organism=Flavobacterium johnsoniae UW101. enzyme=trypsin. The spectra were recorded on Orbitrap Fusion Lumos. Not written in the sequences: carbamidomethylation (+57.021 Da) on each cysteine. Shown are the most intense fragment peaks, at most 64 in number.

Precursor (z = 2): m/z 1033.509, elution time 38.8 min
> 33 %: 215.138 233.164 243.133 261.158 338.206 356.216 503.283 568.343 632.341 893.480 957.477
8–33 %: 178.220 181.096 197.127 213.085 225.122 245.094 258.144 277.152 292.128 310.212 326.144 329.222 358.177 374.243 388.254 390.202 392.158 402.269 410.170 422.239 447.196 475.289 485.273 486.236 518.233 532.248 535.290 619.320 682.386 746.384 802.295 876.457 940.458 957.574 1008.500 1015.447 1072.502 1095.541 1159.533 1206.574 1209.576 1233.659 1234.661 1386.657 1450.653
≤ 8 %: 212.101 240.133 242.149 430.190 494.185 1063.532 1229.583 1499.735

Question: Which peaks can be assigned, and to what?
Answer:
  212.101 internal-PN
  213.085 internal-DP
  215.138 a2
  225.122 b2-H2O
  233.164 internal-LF-CO
  242.149 internal-LQ
  243.133 b2
  245.094 internal-PM(+15.99)
  258.144 y2-NH3
  261.158 internal-LF
  277.152 internal-IY
  292.128 internal-YQ
  326.144 internal-PNN
  338.206 b3-H2O
  356.216 b3
  358.177 internal-PM(+15.99)L
  374.243 internal-LLF
  388.254 y3
  475.289 a4
  485.273 b4-H2O
  486.236 internal-PM(+15.99)LQ
  494.185 internal-YQSD
  503.283 b4
  535.290 y4
  568.343 y5-CH4SO
  632.341 y5
  682.386 y6-CH4SO
  746.384 y6
  893.480 y8-CH4SO
  940.458 y8-NH3
  957.477 y8
  1008.500 y9-CH4SO
  1072.502 y9
  1095.541 y10-CH4SO
  1159.533 y10
  1386.657 y12-CH4SO
  1450.653 y12
  1499.735 y13-CH4SO

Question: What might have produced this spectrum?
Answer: ELLFIYQSDPNNPM(+15.99)LQK
Match confidence: confident